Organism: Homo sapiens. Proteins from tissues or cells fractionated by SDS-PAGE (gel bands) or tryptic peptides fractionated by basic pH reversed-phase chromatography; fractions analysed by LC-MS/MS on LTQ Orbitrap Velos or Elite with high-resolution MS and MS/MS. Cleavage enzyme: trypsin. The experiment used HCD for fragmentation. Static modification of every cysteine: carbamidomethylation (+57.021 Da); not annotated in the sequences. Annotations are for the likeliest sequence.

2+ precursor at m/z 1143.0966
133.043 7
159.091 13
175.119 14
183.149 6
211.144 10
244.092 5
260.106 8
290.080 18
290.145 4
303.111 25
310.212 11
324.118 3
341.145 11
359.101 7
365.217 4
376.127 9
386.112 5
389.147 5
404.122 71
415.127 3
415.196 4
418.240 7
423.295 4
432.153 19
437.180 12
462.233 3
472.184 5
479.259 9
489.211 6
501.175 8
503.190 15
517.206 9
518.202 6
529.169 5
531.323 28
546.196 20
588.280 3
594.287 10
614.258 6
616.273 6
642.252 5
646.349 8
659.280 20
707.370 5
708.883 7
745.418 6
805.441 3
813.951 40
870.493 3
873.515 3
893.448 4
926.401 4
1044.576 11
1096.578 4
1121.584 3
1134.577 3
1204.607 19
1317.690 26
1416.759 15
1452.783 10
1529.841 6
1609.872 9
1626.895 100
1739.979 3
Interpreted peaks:
y(1)+: 175.119
y(2)+: 290.145
y(3)+: 418.240
y(4)+: 531.323
y(5)+: 646.349
y(6)+: 745.418
y(7)+: 873.515
y(9)+: 1044.576
y(10)+: 1204.607
y(11)+: 1317.690
y(12)+: 1416.759
y(12)++: 708.883
y(13)+: 1529.841
y(14)+: 1626.895
y(14)++: 813.951
y(15)+: 1739.979
y(15)++: 870.493
b(2)+: 303.111
b(3)+: 432.153
b(4)+: 546.196
b(5)+: 659.280
y(14)-NH3+: 1609.872
y(14)-NH3++: 805.441
b(4)-NH3+: 529.169
b(5)-NH3+: 642.252
a(4)+: 518.202
precursor-NH3++: 1134.577
int(IP-CO): 183.149
int(IP): 211.144
int(EN): 244.092
int(CE): 290.080
int(PIV): 310.212
int(CEN-H2O): 386.112
int(CEN): 404.122
int(IPIV): 423.295
int(CENI): 517.206
imm. C(cam): 133.043
Top hit: [Carbamyl]-VCENIPIVLCGNKVDIKDR
Probability: 0.99
PTMs: carbamylation on the N-terminus
Molecular formula: C96H165N29O31S2
Theoretical neutral mass: 2284.1668 Da
Mass error: +5.2 ppm
Explained intensity: 76%
Bond coverage: 16 of 18
Protein: GTP-binding nuclear protein Ran (RAN, P62826)
Protein positions: 111-129
Taxon: Homo sapiens
Precursor neutral mass: 2284.179 Da
Order not fixed by the main ion series: V1-C2, G11-N12